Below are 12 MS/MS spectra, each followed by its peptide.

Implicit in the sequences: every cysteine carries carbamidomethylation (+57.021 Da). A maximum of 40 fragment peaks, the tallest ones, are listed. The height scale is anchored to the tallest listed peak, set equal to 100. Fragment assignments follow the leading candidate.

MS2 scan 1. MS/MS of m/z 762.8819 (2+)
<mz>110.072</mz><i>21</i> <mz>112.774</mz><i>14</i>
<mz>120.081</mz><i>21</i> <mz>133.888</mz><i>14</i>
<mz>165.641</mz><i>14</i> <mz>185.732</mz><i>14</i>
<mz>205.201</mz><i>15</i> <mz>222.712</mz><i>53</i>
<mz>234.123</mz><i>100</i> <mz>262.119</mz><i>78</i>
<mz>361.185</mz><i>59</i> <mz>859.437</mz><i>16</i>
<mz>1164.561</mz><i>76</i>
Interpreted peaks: 859.437 (y(7)), 262.119 (b(2) +NF), 361.185 (b(3) +V), 1164.561 (b(10)), 234.123 (a(2)), 110.072 (immonium H), 120.081 (immonium F)
Possible sequences:
1. NFVPAHEQIQEGR, 90%
Precursor error: +0.8 ppm
Share of listed intensity explained: 75%

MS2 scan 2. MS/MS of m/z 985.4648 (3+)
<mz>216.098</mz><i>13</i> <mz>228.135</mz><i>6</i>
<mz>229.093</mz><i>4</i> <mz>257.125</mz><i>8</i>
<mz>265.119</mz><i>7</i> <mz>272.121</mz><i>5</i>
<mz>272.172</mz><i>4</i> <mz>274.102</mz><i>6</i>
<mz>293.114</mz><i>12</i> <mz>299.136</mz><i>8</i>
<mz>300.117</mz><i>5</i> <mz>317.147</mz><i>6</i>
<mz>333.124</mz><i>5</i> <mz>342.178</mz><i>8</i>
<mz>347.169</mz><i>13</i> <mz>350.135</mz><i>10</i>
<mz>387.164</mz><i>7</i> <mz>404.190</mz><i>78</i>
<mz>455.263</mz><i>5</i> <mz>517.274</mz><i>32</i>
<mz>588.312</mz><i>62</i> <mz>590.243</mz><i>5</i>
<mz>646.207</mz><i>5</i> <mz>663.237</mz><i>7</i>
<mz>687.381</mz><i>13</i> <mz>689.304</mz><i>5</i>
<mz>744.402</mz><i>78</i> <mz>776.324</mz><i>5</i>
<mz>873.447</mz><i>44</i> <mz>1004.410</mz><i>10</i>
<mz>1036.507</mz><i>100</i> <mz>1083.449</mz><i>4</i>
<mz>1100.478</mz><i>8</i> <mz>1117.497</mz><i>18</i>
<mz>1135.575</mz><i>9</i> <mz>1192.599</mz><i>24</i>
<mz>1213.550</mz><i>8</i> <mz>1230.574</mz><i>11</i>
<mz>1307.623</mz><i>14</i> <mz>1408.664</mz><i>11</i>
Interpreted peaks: 347.169 (y(3) +GDR), 404.190 (y(4) +G), 517.274 (y(5) +I), 588.312 (y(6) +A), 687.381 (y(7) +V), 744.402 (y(8) +G), 873.447 (y(9) +E), 1036.507 (y(10) +Y), 1135.575 (y(11) +V), 1192.599 (y(12) +G), 1307.623 (y(13) +D), 1408.664 (y(14) +T), 333.124 (b(4)), 663.237 (b(7) +SNE), 776.324 (b(8) +L), 1004.410 (b(10) +NN), 1117.497 (b(11) +I), 1230.574 (b(12) +I), 387.164 (y(4)-NH3), 1100.478 (b(11)-NH3), 1213.550 (b(12)-NH3), 216.098 (internal-SQ), 228.135 (internal-LN), 229.093 (internal-NN), 265.119 (internal-YE-CO), 274.102 (internal-TDG), 293.114 (internal-YE), 299.136 (internal-SQT-H2O), 317.147 (internal-SQT), 342.178 (internal-LNN), 350.135 (internal-YEG), 455.263 (internal-LNNI)
Possible sequences:
1. SGGMSNELNNIISQTTDGVYEGVAIGGDR, 99%
Precursor error: +0.1 ppm
Share of listed intensity explained: 94%

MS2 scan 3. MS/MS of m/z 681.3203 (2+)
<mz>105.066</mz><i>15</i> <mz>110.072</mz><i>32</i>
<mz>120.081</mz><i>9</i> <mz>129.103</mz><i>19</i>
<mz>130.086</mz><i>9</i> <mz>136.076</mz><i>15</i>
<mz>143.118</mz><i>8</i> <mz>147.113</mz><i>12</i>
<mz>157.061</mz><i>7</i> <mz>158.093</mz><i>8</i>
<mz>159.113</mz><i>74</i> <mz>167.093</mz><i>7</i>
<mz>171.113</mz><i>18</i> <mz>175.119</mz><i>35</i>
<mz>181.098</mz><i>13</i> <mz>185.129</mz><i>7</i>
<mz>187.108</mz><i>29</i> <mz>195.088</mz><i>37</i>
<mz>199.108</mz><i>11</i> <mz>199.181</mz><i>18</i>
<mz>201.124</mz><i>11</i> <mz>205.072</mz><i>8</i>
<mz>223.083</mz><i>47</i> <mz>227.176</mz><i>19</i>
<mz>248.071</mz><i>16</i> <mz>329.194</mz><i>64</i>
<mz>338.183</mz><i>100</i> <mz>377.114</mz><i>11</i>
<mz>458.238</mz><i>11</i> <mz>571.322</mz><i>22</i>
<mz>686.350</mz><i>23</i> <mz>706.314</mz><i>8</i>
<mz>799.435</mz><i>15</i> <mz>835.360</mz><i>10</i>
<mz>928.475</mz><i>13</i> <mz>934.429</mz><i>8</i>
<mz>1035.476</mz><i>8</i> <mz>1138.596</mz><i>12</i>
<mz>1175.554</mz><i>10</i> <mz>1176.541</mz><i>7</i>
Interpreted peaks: 175.119 (y(1) +R), 329.194 (y(3) +PG), 458.238 (y(4) +E), 571.322 (y(5) +L), 686.350 (y(6) +D), 799.435 (y(7) +L), 928.475 (y(8) +E), 1175.554 (y(10) +SC), 187.108 (b(2) +SV), 158.093 (y(1)-NH3), 159.113 (a(2)), 377.114 (internal-SCE)
Possible sequences:
1. SVSCELDLEPGR, 99%
Precursor error: -2.4 ppm
Share of listed intensity explained: 39%

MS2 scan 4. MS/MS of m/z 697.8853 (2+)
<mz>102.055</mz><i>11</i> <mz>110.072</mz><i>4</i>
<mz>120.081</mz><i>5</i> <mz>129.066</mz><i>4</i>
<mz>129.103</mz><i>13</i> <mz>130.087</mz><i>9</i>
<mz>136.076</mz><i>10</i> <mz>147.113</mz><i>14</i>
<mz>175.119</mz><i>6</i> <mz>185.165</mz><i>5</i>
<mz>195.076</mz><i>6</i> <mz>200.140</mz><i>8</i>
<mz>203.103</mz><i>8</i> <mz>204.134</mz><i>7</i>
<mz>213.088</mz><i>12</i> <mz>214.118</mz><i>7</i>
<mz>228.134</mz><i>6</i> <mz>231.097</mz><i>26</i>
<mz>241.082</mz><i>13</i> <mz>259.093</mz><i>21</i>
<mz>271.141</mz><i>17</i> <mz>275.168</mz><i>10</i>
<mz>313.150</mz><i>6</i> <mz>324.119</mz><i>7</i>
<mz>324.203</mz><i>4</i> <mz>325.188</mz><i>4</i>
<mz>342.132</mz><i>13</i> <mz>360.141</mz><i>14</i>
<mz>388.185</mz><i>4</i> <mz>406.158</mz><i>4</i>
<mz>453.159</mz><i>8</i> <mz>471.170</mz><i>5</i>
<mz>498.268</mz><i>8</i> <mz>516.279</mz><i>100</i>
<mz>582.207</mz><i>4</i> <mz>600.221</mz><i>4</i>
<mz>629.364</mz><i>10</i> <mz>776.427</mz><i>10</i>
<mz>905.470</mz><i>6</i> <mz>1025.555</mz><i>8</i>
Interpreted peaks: 147.113 (y(1) +K), 1025.555 (y(9)), 214.118 (b(2) +VN), 271.141 (b(3) +G), 129.103 (y(1)-H2O), 130.087 (y(1)-NH3), 102.055 (immonium E), 110.072 (immonium H)
Possible sequences:
1. VNGVAELHSDLIK, 90%
Precursor error: -0.3 ppm
Share of listed intensity explained: 19%

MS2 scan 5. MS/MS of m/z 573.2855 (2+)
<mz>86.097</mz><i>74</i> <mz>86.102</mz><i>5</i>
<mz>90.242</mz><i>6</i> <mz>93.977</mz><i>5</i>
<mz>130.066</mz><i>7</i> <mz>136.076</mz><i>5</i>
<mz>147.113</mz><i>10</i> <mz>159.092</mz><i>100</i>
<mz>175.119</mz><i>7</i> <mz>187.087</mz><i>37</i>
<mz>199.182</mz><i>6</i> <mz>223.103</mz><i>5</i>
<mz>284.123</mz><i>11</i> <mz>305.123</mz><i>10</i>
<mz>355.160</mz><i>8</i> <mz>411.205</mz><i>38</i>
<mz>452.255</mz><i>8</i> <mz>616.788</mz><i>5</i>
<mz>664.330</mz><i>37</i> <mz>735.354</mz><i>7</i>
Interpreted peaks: 147.113 (y(1) +K), 452.255 (y(4) +AAY), 664.330 (y(6) +PD), 735.354 (y(7) +A), 411.205 (b(3) +[Gln->pyro-Glu]-QLW), 284.123 (internal-APD), 355.160 (internal-APDA), 86.097 (immonium L/I), 136.076 (immonium Y), 159.092 (immonium W)
Possible sequences:
1. [Gln->pyro-Glu]-QLWAPDAAYK, 90%
Precursor error: +1.0 ppm
Share of listed intensity explained: 76%

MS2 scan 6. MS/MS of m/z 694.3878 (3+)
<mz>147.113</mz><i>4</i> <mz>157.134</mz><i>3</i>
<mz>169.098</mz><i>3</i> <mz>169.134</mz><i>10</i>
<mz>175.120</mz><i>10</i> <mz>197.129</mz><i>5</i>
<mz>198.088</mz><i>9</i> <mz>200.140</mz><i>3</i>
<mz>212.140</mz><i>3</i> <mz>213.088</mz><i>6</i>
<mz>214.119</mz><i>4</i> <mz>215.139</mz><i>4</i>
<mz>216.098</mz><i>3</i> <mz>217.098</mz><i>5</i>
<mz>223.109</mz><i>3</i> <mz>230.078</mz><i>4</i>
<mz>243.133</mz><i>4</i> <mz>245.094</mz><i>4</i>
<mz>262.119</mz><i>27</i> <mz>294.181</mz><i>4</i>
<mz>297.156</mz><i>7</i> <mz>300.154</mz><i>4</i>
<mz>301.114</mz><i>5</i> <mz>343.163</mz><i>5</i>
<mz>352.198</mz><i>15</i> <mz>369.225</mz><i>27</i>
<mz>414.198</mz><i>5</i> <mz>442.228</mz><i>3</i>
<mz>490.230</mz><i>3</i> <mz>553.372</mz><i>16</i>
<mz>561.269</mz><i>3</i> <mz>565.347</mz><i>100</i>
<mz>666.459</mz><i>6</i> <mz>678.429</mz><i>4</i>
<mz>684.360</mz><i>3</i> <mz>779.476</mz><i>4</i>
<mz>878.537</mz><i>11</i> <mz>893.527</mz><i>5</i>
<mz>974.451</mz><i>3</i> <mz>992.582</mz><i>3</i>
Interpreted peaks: 147.113 (y(1) +K), 553.372 (y(5)), 666.459 (y(6) +L), 878.537 (y(8) +PD), 243.133 (b(2) +IE), 684.360 (b(6)), 215.139 (a(2))
Possible sequences:
1. IEVNDLVVSYAPDLPPVLK, 90%
Precursor error: -1.9 ppm
Share of listed intensity explained: 14%

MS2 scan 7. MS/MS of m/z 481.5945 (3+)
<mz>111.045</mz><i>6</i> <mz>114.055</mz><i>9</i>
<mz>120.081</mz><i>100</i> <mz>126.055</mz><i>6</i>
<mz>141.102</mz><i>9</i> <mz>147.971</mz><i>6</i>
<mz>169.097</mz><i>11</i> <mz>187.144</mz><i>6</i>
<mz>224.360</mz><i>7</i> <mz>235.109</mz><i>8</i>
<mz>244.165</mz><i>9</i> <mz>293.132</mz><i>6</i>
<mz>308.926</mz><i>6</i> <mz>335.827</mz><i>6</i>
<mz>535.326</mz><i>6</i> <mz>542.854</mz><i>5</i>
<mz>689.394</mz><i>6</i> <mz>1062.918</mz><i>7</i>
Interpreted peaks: 244.165 (y(2) +PK), 535.326 (y(5) +PPP), 689.394 (y(7) +PG), 114.055 (b(1) +[Acetyl]-A), 141.102 (internal-AP-CO), 169.097 (internal-AP), 120.081 (immonium F)
Possible sequences:
1. [Acetyl]-ADFIAPPPGPPPPK, 90%
Precursor error: +0.8 ppm
Share of listed intensity explained: 68%

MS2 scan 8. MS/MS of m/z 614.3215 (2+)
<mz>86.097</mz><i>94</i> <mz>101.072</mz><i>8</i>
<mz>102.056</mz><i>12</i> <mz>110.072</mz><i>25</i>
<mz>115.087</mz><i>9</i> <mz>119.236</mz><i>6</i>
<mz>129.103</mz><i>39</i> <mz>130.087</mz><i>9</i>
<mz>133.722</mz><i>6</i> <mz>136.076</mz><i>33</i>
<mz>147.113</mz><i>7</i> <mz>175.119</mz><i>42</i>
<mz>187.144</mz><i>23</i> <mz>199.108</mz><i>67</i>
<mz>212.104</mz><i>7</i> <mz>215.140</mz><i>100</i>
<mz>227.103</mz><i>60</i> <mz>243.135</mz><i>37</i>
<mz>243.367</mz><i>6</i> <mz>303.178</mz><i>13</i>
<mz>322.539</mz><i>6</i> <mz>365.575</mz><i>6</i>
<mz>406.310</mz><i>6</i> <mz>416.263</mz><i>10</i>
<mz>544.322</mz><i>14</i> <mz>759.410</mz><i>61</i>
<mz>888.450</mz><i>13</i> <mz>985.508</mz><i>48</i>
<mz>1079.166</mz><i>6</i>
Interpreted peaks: 175.119 (y(1) +R), 303.178 (y(2) +Q), 416.263 (y(3) +I), 544.322 (y(4) +Q), 759.410 (y(6) +SQ), 888.450 (y(7) +E), 985.508 (y(8) +P), 243.135 (b(2) +LE), 215.140 (a(2)), 199.108 (internal-EP-CO), 227.103 (internal-EP), 86.097 (immonium L/I), 101.072 (immonium Q), 102.056 (immonium E)
Possible sequences:
1. LEPESQQIQR, 99%
Precursor error: +2.4 ppm
Share of listed intensity explained: 75%

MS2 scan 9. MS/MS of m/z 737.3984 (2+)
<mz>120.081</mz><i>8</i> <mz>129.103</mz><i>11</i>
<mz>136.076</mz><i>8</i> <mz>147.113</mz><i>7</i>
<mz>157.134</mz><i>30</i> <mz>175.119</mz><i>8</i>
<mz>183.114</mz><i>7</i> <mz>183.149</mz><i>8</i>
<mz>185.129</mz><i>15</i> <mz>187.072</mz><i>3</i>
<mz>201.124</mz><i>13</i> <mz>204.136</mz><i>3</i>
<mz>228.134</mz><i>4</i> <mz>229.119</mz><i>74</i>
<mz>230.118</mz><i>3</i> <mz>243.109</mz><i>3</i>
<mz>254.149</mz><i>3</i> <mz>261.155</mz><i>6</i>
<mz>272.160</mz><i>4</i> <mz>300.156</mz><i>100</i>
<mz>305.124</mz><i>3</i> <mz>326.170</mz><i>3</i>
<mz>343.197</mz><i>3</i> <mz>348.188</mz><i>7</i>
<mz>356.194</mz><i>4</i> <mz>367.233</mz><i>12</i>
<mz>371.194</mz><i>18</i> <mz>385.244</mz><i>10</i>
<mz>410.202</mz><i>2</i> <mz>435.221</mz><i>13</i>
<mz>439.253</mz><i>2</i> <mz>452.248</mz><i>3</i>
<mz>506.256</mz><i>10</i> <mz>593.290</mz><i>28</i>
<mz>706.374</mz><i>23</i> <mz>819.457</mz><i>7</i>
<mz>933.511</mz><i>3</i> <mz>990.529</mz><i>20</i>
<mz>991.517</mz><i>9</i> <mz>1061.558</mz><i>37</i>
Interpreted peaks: 147.113 (y(1) +K), 204.136 (y(2) +G), 261.155 (y(3) +G), 348.188 (y(4) +S), 435.221 (y(5) +S), 506.256 (y(6) +A), 593.290 (y(7) +S), 706.374 (y(8) +I), 819.457 (y(9) +I), 933.511 (y(10) +N), 990.529 (y(11) +G), 1061.558 (y(12) +A), 229.119 (b(2) +LD), 300.156 (b(3) +A), 129.103 (y(1)-H2O), 201.124 (a(2)), 272.160 (a(3)), 157.134 (internal-AI-CO), 185.129 (internal-AI), 187.072 (internal-DA), 228.134 (internal-NI), 243.109 (internal-AGN), 356.194 (internal-IAGN), 371.194 (internal-DAIA), 385.244 (internal-IISA)
Possible sequences:
1. LDAIAGNIISASSGGK, 99%
Precursor error: -0.8 ppm
Share of listed intensity explained: 84%

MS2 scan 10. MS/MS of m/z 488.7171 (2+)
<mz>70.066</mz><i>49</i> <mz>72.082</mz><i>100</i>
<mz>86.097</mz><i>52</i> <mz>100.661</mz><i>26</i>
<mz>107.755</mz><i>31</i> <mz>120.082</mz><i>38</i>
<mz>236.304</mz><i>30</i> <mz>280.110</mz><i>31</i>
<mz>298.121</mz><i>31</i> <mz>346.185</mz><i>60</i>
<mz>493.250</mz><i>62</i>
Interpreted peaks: 346.185 (y(3) +GNR), 493.250 (y(4) +F), 298.121 (b(2) +[Gln->pyro-Glu]-QW), 280.110 (b(2)-H2O), 120.082 (immonium F)
Possible sequences:
1. [Gln->pyro-Glu]-QWADFGNR, 90%
Precursor error: -0.2 ppm
Share of listed intensity explained: 44%

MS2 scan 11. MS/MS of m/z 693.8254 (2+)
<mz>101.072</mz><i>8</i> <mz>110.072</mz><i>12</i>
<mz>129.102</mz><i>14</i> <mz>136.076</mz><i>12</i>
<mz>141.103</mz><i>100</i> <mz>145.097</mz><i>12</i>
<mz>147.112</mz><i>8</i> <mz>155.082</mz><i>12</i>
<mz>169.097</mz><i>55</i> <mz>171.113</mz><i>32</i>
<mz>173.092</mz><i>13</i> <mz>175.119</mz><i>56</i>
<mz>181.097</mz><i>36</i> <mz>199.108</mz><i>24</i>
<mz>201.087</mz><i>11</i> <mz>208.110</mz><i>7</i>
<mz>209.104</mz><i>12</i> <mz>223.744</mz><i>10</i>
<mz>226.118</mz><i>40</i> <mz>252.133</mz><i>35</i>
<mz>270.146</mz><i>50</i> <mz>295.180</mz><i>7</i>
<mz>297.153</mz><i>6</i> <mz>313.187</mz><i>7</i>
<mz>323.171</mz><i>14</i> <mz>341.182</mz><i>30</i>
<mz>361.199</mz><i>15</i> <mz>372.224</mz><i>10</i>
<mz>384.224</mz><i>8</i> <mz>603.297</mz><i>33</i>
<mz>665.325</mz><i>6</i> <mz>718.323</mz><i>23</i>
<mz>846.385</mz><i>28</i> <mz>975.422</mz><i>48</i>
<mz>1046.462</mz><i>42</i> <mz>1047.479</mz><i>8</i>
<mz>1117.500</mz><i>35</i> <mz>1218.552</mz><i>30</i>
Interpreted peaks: 175.119 (y(1) +R), 361.199 (y(2) +W), 603.297 (y(4) +NQ), 718.323 (y(5) +D), 846.385 (y(6) +Q), 975.422 (y(7) +E), 1046.462 (y(8) +A), 1117.500 (y(9) +A), 1218.552 (y(10) +T), 169.097 (b(2) +AP), 270.146 (b(3) +T), 341.182 (b(4) +A), 252.133 (b(3)-H2O), 323.171 (b(4)-H2O), 141.103 (a(2)), 313.187 (a(4)), 145.097 (internal-TA-CO), 155.082 (internal-TA-H2O), 171.113 (internal-PT-CO), 173.092 (internal-TA), 181.097 (internal-PT-H2O), 199.108 (internal-PT), 201.087 (internal-AE), 101.072 (immonium Q)
Possible sequences:
1. APTAAEQDNQWR, 99%
Precursor error: +2.8 ppm
Share of listed intensity explained: 82%

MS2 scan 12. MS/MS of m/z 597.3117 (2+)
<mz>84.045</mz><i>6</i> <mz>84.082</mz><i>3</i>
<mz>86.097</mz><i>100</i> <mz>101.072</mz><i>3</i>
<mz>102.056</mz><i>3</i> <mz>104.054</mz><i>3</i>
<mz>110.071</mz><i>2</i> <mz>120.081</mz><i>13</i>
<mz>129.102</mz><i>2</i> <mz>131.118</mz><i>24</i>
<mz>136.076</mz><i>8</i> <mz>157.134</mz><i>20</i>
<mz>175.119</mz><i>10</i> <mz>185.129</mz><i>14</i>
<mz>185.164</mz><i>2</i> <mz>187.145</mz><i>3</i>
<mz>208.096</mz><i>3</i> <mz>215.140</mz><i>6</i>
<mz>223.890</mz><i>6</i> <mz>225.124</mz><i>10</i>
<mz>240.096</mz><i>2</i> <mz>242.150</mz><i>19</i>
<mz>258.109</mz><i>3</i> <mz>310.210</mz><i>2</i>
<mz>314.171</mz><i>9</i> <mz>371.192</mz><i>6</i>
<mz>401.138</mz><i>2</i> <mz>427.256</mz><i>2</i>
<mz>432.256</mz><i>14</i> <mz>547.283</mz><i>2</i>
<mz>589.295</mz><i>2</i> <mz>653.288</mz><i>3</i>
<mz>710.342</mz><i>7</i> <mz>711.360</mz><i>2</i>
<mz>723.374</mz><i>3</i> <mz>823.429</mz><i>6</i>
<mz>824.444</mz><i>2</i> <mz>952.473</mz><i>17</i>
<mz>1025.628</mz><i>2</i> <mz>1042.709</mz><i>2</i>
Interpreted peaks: 175.119 (y(1) +R), 432.256 (y(4) +SGI), 547.283 (y(5) +D), 710.342 (y(6) +Y), 823.429 (y(7) +I), 952.473 (y(8) +E), 242.150 (b(2) +LQ), 371.192 (b(3) +E), 225.124 (b(2)-NH3), 240.096 (internal-QE-H2O), 258.109 (internal-QE), 84.045 (immonium E-H2O), 86.097 (immonium L/I), 101.072 (immonium Q), 102.056 (immonium E), 136.076 (immonium Y)
Possible sequences:
1. LQEIYDSGIR, 99%
Precursor error: +0.0 ppm
Share of listed intensity explained: 62%

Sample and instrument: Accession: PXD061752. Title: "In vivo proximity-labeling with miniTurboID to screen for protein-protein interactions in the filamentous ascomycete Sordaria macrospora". The sample is from Sordaria macrospora. Proximity labeling (BioID) with a smaller miniTurboID biotin ligase was tested in the filamentous fungus Sordaria macrospora, using the STRIPAK interactor SCI1 as bait. Strains expressing SCI1-TurboID, SCI1-miniTurboID (complementing a sci1 deletion) or free TurboID (control) were grown in three biological replicates, and biotinylated proteins were enriched and identified by label-free LC-MS. Mycelium grown 3 days in BMM, biotin pulse; lysis, Strep-Tactin affinity capture of biotinylated proteins, SDS-PAGE, in-gel trypsin digestion, C18 StageTips; nanoLC C18 on Q Exactive HF, data-dependent top10 HCD; MaxQuant LFQ. Digested with trypsin. Run on Q Exactive HF. Fragments with a clear isotope pattern were recalculated as singly charged ions.